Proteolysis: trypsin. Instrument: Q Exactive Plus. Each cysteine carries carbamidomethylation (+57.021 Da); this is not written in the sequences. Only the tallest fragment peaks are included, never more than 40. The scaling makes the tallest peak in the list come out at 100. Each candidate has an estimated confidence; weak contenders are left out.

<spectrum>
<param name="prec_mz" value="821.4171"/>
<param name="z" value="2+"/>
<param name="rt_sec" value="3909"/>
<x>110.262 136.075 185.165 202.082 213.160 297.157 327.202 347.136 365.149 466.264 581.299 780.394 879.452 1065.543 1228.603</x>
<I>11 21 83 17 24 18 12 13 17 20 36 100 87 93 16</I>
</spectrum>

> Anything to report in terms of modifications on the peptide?
No, nothing to report.

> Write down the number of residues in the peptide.
Number of residues: 14.

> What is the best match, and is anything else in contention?
1) VLNSYWVAQDATFK (very high)

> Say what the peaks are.
466.264 y4 | 581.299 y5 | 780.394 y7 | 879.452 y8 | 1065.543 y9 | 1228.603 y10 | 213.160 b2 | 327.202 b3 | 185.165 a2 | 202.082 int(NS) | 347.136 int(NSY-H2O) | 365.149 int(NSY) | 136.075 immonium Y

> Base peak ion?
The peak at m/z 780.394 belongs to y7, i.e. the last 7 residues (AQDATFK), charge 1+.

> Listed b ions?
b2 and b3.

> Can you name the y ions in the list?
y4, y5, y7, y8, y9 and y10.